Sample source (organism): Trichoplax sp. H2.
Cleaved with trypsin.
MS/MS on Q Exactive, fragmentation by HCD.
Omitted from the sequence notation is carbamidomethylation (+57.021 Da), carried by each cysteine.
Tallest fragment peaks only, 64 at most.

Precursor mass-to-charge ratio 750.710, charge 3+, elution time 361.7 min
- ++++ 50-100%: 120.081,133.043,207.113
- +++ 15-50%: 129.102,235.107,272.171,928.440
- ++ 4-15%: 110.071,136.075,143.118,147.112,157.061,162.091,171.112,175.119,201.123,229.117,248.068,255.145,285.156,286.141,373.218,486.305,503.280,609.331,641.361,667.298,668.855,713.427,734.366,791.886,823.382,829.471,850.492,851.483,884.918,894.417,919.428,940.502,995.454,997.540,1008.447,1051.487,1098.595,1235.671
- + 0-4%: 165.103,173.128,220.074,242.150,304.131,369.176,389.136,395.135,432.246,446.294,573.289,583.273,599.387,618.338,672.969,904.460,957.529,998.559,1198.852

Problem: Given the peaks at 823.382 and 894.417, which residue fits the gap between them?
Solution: Taking the difference yields 71.035, in agreement with alanine (A), residue mass 71.037.

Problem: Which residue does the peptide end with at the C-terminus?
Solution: Arginine (R).

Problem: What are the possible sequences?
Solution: DLGLKNPIFQETASYGHFGR
How sure: 90%
Could also be: none close

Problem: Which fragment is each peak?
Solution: immonium H (110.07), immonium F (120.08), immonium Y (136.08), y1 (175.12), a2 (201.12), b2 (229.12), b3 (286.14), y5 (573.29), b6 (641.36), y7 (823.38), b8 (851.48), y8 (894.42), y9 (995.45), b9 (998.56)
Looks chimeric with: SFCSGEDMTHTFHNLLTPR (3+), giving b2 (235.11), y2 (272.17), y3 (373.22), b3 (395.14), y4 (486.31), y5 (599.39), y6 (713.43), y7 (850.49), y9 (1098.60)